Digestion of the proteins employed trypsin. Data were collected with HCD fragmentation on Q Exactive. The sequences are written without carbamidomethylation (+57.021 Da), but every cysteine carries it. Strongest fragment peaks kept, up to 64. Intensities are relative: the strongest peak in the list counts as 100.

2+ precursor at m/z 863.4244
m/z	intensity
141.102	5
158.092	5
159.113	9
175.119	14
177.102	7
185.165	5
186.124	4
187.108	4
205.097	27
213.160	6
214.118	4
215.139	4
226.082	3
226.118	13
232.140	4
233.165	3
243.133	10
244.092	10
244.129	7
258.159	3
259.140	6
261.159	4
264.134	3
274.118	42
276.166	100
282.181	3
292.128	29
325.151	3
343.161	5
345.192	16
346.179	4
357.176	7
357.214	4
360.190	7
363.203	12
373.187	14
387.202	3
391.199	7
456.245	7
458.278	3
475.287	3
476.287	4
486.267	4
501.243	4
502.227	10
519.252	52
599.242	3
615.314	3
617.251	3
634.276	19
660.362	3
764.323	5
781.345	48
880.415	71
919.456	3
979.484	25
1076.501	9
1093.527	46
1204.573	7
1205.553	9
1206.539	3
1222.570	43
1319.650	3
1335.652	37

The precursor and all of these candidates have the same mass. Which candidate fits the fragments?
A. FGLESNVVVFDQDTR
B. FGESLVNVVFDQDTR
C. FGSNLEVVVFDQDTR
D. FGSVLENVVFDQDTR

Answer D: FGSVLENVVFDQDTR. Matched fragment ions of the b and y series: 10 for A, 11 for B, 11 for C and 13 for D.

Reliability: 99%
Explained peaks:
ion	m/z
y1-NH3	158.092
SV-CO internal	159.113
y1	175.119
a2	177.102
VL-CO internal	185.165
NV-CO internal	186.124
SV internal	187.108
b2	205.097
VL internal	213.160
NV internal	214.118
LE-CO internal	215.139
EN-H2O internal	226.082
GSV-H2O internal	226.118
LE internal	243.133
EN internal	244.092
GSV internal	244.129
y2-H2O	258.159
y2-NH3	259.140
a3	264.134
b3-H2O	274.118
y2	276.166
b3	292.128
ENV-H2O internal	325.151
ENV internal	343.161
LEN internal	357.176
GSVL internal	357.214
a4	363.203
b4-H2O	373.187
b4	391.199
VLEN internal	456.245
b5-H2O	486.267
y4-H2O	501.243
y4-NH3	502.227
y4	519.252
b6-H2O	615.314
y5-NH3	617.251
y5	634.276
y6-NH3	764.323
y6	781.345
y7	880.415
y8	979.484
y9-NH3	1076.501
y9	1093.527
y10-NH3	1205.553
y10	1222.570
b12	1335.652